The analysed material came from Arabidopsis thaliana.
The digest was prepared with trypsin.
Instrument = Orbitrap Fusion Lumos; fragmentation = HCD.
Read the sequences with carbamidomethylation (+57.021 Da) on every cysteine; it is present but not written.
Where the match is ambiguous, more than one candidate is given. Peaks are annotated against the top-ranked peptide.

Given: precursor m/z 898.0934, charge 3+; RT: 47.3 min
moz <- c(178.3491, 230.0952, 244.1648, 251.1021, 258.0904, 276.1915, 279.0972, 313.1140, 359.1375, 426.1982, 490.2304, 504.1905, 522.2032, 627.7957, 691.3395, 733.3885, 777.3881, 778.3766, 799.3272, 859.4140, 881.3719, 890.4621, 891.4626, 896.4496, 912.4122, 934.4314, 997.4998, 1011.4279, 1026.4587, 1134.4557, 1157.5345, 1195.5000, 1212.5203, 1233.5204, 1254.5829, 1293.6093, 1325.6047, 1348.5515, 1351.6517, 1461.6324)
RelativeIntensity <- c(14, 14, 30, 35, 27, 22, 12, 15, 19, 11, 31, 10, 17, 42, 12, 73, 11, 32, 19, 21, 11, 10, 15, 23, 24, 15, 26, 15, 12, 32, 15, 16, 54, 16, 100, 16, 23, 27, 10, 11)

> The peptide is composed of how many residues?
Residues: 23.

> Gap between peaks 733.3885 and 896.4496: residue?
With a residue mass of 163.0633, tyrosine (Y) matches the gap of 163.0611.

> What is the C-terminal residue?
Lysine (K).

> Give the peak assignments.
{"244.1648": "y(2) +PK", "733.3885": "y(6)", "896.4496": "y(7) +Y", "997.4998": "y(8) +T", "1157.5345": "y(9) +C", "1254.5829": "y(10) +P", "627.7957": "y(10)++", "279.0972": "b(2) +DY", "799.3272": "b(7)", "912.4122": "b(8) +I", "1026.4587": "b(9) +N", "1212.5203": "b(11) +GE", "1325.6047": "b(12) +I", "1195.5000": "b(11)-NH3", "251.1021": "a(2)", "230.0952": "internal-PC-CO", "258.0904": "internal-PC", "359.1375": "internal-PCT", "490.2304": "internal-PTYQ", "522.2032": "internal-PCTY"}

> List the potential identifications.
DYGGDKYINGEIIPCTYPTYQPK
Probability: 0.99